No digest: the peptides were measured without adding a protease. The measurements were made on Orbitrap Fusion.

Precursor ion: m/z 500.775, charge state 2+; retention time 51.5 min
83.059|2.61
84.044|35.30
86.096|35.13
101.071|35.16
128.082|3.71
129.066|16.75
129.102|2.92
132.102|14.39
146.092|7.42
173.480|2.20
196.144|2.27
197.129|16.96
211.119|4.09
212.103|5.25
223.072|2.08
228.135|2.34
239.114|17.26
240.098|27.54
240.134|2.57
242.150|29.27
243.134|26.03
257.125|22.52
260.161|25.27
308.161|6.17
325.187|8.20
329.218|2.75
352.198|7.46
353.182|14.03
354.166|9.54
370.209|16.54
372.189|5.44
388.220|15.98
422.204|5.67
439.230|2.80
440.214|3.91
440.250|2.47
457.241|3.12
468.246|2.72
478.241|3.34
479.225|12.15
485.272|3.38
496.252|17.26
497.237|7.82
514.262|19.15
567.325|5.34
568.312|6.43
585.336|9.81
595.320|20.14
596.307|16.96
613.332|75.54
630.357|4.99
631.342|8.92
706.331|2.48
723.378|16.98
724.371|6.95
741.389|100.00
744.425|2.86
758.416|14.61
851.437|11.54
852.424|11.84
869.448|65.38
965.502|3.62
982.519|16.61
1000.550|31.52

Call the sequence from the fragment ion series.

From precursor m/z 500.775 and charge 2+, the neutral mass comes to 999.535 Da.

The y ions, taken from the C-terminus, build up from water plus a proton (19.018):
y1 132.102: +113.084 = L/I
y2 260.161: +128.059 = Q
y3 388.220: +128.059 = Q
y 631.342: +243.122 = a mass that would fit D + K, or R + S
y 744.425: +113.083 = L/I
Between the last y ion and the whole peptide (MH+): 256.12 = a mass that would fit Q + Q

b fragments, read from the N-terminus, starting with one proton (1.007):
b2 257.125: +256.118 = a mass that would fit Q + Q
b3 370.209: +113.084 = L/I
b4 457.241: +87.032 = S
b5 514.262: +57.021 = G
b6 613.332: +99.070 = V
b7 741.389: +128.057 = Q
b8 869.448: +128.059 = Q
Remainder from the last b ion to MH+ minus water: 113.08 = L/I

These steps get as far as [256.118 Da]LSGVQQL, leaving the gaps open. L stands for leucine or isoleucine, which have the same mass.

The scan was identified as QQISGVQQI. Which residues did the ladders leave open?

QQ weighs 256.117, for the gap of 256.118.
Whole peptide: calculated 999.535 Da, measured 999.535.

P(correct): 0.99
Identified fragments: 741.389 (b7) | 613.332 (b6) | 869.448 (b8) | 84.044 (Q-NH3 immonium) | 101.071 (a1) | 86.096 (L/I immonium) | 242.150 (y2-H2O) | 240.098 (b2-NH3) | 243.134 (y2-NH3) | 260.161 (y2) | 257.125 (b2) | 595.320 (b6-H2O) | 514.262 (b5) | 239.114 (b2-H2O) | 496.252 (b5-H2O) | 723.378 (b7-H2O) | 596.307 (b6-NH3) | 370.209 (b3) | 388.220 (y3) | 132.102 (y1) | 353.182 (b3-NH3) | 852.424 (b8-NH3) | 851.437 (b8-H2O) | 585.336 (a6) | 631.342 (y6) | 497.237 (b5-NH3) | 352.198 (b3-H2O) | 372.189 (int SGVQ) | 440.214 (b4-NH3) | 457.241 (b4) | 744.425 (y7) | 439.230 (b4-H2O) | 228.135 (int VQ)